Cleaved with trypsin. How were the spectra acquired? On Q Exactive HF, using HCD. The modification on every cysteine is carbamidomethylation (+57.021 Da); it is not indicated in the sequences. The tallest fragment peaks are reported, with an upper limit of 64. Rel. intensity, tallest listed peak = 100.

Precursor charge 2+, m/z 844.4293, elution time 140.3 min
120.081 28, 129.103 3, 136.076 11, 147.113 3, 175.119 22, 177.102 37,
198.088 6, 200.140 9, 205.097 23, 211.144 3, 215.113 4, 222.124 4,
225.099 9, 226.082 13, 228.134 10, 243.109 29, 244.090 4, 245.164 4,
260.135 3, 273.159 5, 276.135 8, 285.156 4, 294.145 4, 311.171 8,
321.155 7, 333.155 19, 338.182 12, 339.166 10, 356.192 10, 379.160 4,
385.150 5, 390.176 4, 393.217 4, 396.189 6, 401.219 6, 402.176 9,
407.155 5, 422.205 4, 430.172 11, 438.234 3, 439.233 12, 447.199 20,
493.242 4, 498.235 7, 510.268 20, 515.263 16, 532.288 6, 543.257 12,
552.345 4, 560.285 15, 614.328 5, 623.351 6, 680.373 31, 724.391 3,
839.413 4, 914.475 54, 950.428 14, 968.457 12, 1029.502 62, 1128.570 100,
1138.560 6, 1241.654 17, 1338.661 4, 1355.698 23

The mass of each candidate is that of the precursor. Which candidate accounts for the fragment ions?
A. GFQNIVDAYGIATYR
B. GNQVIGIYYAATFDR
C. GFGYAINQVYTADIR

Candidate A.

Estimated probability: 0.99
Explained peaks:
120.081,immonium F
136.076,immonium Y
175.119,y1
177.102,a2
200.140,internal NI-CO
205.097,b2
215.113,internal QN-CO
228.134,internal NI
243.109,internal QN
276.135,internal FQ
321.155,y2-NH3
333.155,b3
338.182,y2
356.192,internal QNI
390.176,internal FQN
407.155,internal DAYG
422.205,y3-NH3
430.172,b4-NH3
439.233,y3
447.199,b4
493.242,y4-NH3
510.268,y4
532.288,a5
543.257,b5-NH3
560.285,b5
623.351,y5
680.373,y6
914.475,y8
1029.502,y9
1128.570,y10
1241.654,y11
1338.661,y12-NH3
1355.698,y12